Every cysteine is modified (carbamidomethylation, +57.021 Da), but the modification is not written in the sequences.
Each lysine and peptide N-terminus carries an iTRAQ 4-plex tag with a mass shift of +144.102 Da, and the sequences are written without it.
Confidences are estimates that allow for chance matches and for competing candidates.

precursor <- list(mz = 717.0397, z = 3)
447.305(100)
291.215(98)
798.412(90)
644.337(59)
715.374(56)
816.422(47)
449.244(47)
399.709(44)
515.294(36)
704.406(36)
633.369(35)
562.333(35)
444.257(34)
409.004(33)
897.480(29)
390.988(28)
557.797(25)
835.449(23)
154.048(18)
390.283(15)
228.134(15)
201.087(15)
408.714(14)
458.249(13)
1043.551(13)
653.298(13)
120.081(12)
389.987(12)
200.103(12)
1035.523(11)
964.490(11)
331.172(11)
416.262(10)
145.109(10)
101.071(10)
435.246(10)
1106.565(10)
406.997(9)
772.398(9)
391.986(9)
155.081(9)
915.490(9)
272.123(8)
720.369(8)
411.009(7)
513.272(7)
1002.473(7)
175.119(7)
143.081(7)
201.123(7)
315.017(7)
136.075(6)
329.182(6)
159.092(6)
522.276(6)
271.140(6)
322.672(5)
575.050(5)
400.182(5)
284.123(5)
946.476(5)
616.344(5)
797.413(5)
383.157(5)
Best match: DALAEATVQAAEMAADGVK (confident)
Modifications: only the fixed ones
Molecular formula: C85[13C]6H153N23[15N]2O32S
Calculated monoisotopic mass: 2148.0976 Da
Precursor mass error: -0.2 ppm
Share of listed intensity explained: 69%
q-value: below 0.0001
Fragment ions: y1 = 291.215; y2 = 390.283; y3 = 447.305; y4 = 562.333; y5 = 633.369; y6 = 704.406; y7 = 835.449; y8 = 964.490; y9 = 1035.523; y10 = 1106.565; b2 = 331.172; b3 = 444.257; b4 = 515.294; b5 = 644.337; b6 = 715.374; b7 = 816.422; b8 = 915.490; b9 = 1043.551; y5-17 = 616.344; y8-18 = 946.476; b7-18 = 798.412; b8-18 = 897.480; a3 = 416.262; int(AA) = 143.081; int(QA) = 200.103; int(AE) = 201.087; int(TV) = 201.123; int(VQ) = 228.134; int(QAA) = 271.140; int(AEA) = 272.123; int(TVQ) = 329.182; int(QAAE) = 400.182; immonium Q = 101.071; whole tag = 145.109

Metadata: organism=Mus musculus. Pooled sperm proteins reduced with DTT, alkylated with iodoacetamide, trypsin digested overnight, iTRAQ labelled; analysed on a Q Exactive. Recorded for this sample: material: sperm; itraq mix: Cmtm4 knockout and wild type. The enzyme used for digestion was trypsin. The instrument in this experiment was Q Exactive.